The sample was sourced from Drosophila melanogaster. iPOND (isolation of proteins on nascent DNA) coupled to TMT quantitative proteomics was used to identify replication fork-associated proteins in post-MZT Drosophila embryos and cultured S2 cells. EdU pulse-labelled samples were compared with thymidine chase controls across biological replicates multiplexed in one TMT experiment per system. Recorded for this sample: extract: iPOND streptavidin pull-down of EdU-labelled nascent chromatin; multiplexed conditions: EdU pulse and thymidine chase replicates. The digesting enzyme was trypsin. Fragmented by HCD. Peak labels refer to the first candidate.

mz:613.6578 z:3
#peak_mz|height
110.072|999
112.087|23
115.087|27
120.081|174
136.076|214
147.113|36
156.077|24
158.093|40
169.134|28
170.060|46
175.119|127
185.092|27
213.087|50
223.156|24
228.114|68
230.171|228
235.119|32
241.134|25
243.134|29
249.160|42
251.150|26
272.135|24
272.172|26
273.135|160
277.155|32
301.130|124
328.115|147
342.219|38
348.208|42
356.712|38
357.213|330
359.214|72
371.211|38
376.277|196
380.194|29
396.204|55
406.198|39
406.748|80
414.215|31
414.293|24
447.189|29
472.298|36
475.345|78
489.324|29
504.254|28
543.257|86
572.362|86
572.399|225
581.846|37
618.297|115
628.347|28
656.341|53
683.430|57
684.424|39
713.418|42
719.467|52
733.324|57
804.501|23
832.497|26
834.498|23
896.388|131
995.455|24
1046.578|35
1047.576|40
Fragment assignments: 110.072 imm. H, 120.081 imm. F, 136.076 imm. Y, 185.092 int PD-CO, 213.087 int PD, 223.156 int LH-CO, 230.171 tag ion, 235.119 int HP, 243.134 int IE, 249.160 int YI-CO, 251.150 int LH, 272.135 b4^2+, 273.135 a2, 277.155 int YI, 301.130 b2, 328.115 int PDD, 376.277 y1, 380.194 int ELH, 396.204 b3-H2O, 406.198 int YIE, 414.215 b3, 475.345 y2, 543.257 b4, 572.399 y3, 628.347 a5, 656.341 b5, 719.467 y4, 834.498 y5, 1046.578 y7, 1047.576 y7 isotope
First choice: HYIELHPDDFPVK[TMT6plex] (very strong, 99%)
Modified residues: a TMT 6/10/11-plex tag on K13; Molecular formula: C84[13C]4H128N19[15N]O23; Mass error: -2.7 ppm; Matched intensity: 64%; Neutral mass: 1837.952 Da